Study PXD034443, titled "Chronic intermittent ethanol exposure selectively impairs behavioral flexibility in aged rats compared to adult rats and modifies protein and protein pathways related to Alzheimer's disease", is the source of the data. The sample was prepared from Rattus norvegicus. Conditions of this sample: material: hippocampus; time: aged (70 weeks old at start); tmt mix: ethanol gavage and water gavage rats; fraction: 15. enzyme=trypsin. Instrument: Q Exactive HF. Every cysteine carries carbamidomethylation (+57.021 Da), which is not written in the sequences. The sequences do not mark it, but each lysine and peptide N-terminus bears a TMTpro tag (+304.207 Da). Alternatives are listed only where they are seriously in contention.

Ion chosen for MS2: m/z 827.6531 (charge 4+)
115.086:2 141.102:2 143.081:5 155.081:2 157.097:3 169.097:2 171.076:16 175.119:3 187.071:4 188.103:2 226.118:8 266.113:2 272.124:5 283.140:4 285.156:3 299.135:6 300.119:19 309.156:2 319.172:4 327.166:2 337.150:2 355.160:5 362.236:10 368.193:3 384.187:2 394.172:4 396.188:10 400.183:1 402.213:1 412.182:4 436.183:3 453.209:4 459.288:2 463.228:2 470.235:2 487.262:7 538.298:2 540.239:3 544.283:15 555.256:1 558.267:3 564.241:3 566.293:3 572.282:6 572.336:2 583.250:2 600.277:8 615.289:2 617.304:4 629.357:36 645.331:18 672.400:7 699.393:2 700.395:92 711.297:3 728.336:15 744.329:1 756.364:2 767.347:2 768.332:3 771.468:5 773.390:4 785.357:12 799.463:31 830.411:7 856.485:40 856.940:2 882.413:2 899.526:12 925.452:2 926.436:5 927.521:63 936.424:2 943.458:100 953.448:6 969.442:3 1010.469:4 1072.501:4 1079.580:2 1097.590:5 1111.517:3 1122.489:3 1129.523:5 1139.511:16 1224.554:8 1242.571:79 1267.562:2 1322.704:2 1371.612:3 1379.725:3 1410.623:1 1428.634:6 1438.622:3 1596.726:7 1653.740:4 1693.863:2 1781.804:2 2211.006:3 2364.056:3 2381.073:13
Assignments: 175.119 = y1 | 319.172 = y3 | 487.262 = y5 | 544.283 = y6 | 645.331 = y7 | 773.390 = y8 | 830.411 = y9 | 943.458 = y10 | 1072.501 = y11 | 1129.523 = y12 | 1242.571 = y13 | 1371.612 = y14 | 1428.634 = y15 | 1596.726 = y17 | 1653.740 = y18 | 1781.804 = y19 | 2211.006 = y23 | 2381.073 = y25 | 362.236 = b1 | 459.288 = b2 | 572.336 = b3 | 629.357 = b4 | 700.395 = b5 | 799.463 = b6 | 856.485 = b7 | 927.521 = b8 | 1097.590 = b10 | 1322.704 = b12 | 1379.725 = b13 | 470.235 = y5-NH3 | 756.364 = y8-NH3 | 925.452 = y10-H2O | 926.436 = y10-NH3 | 463.228 = y10-H2O 2+ | 1111.517 = y12-H2O | 1224.554 = y13-H2O | 1410.623 = y15-H2O | 2364.056 = y25-NH3 | 1079.580 = b10-H2O | 1693.863 = b16-H2O | 672.400 = a5 | 771.468 = a6 | 899.526 = a8 | 141.102 = int PA-CO | 143.081 = int P(ox)G-CO | 155.081 = int GP | 157.097 = int VG | 169.097 = int PA | 171.076 = int P(ox)G | 187.071 = int GE | 226.118 = int PQ | 283.140 = int GPQ | 285.156 = int GAVG | 299.135 = int P(ox)GQ | 300.119 = int GEP(ox) | 327.166 = int TGPA | 355.160 = int PAGE | 384.187 = int QTGP | 396.188 = int P(ox)GPQ | 400.183 = int P(ox)GQT | 453.209 = int P(ox)GPQG | 558.267 = int PQGFQ | 600.277 = int P(ox)GPQGF | 615.289 = int PQGFQG
Potential peptides:
1. GPP(ox)GAVGAP(ox)GPQGFQGPAGEP(ox)GEP(ox)GQTGPAGSR (prob. 75%)
Precursor neutral mass: 3306.583 Da